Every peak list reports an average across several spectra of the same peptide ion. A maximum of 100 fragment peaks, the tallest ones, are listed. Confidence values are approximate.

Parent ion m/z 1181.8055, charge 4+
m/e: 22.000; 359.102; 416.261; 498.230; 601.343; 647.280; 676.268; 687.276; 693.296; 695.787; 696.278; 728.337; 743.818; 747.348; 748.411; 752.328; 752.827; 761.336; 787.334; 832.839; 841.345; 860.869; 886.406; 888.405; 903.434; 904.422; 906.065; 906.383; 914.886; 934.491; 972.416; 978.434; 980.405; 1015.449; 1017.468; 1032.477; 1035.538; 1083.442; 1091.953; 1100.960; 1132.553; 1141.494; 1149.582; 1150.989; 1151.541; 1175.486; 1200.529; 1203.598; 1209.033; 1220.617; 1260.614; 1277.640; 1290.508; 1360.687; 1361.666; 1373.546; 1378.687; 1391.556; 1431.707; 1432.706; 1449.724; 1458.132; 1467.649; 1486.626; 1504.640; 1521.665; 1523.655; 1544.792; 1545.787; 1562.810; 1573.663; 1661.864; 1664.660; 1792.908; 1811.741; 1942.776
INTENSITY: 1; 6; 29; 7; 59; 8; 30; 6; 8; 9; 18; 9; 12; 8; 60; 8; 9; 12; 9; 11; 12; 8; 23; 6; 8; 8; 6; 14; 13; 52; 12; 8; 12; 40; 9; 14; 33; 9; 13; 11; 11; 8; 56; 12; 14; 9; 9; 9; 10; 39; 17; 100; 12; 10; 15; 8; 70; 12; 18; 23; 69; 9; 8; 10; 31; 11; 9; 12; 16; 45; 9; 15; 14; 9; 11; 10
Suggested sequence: QPEHSNPLEC(+57.02)DTLC(+57.02)FMGTTVVSGTAQAMVIATGANTWFGQLAGR
ID confidence: strong, 90%
Other possibilities: nothing close
Mods: carbamidomethylation on C10 and carbamidomethylation on C14
Identified fragments: y4 = 416.261, y6 = 601.343, b6-17 = 676.268, b6 = 693.296, b12-18(2+) = 695.787, b12-17(2+) = 696.278, y7 = 748.411, b13-18(2+) = 752.328, b13-17(2+) = 752.827, b13(2+) = 761.336, b14-17(2+) = 832.839, b14(2+) = 841.345, b8-17 = 886.406, b8 = 903.434, b8 isotope = 904.422, b15(2+) = 914.886, y8 = 934.491, b16(2+) = 980.405, b9-17 = 1015.449, b9 = 1032.477, y9 = 1035.538, b19-18(2+) = 1100.960, y10-17 = 1132.553, y10 = 1149.582, b20-17(2+) = 1150.989, b10-17 = 1175.486, b21-17(2+) = 1200.529, y11-17 = 1203.598, b21(2+) = 1209.033, y11 = 1220.617, y12-17 = 1260.614, y12 = 1277.640, b11-17 = 1290.508, y13-18 = 1360.687, y13-17 = 1361.666, y13 = 1378.687, b12-17 = 1391.556, y14-18 = 1431.707, y14-17 = 1432.706, y14 = 1449.724, b27-17(2+) = 1458.132, b13-17 = 1504.640, b13 = 1521.665, b28-17(2+) = 1523.655, y15-18 = 1544.792, y15-17 = 1545.787, y15 = 1562.810, y16 = 1661.864, b14-17 = 1664.660, y17 = 1792.908, b15-17 = 1811.741, b16-17 = 1942.776

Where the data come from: Derived from Escherichia coli. MS2 fragmentation method: HCD.